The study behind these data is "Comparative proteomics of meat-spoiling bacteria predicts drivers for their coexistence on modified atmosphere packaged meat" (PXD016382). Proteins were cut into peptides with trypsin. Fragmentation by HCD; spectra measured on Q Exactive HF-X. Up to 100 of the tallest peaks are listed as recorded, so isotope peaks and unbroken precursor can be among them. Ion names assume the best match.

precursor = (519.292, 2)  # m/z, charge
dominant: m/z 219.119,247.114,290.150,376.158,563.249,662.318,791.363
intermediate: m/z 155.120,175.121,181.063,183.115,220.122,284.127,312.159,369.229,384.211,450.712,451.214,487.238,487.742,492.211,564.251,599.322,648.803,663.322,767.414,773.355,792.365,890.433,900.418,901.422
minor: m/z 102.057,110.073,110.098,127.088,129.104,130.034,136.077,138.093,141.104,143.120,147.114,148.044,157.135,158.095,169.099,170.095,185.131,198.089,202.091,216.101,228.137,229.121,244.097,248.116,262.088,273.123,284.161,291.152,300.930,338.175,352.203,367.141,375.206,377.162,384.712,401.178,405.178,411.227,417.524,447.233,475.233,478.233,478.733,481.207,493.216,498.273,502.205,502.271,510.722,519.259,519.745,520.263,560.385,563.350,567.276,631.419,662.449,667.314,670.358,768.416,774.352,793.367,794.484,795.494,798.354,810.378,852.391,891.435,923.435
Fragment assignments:
102.057 Imm-E
129.104 y1-H2O
136.077 Imm-Y
147.114 y1
216.101 a2
244.097 b2
560.385 y5
631.419 y6
794.484 y7
795.494 y7 isotope
Putative peptide: NEYAATIKK
Confidence: 0.90
Backbone bonds with an ion: 4 of 8
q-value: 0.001
Looks chimeric with: M[Oxidation]VEVASDDR, charge 2, m/z 519.24; its peaks: y1 175.121, b2 247.114, y2 290.150, b3 376.158, y3 405.178, y4 492.211, y5 563.249, y6 662.318, y7 791.363, y8 890.433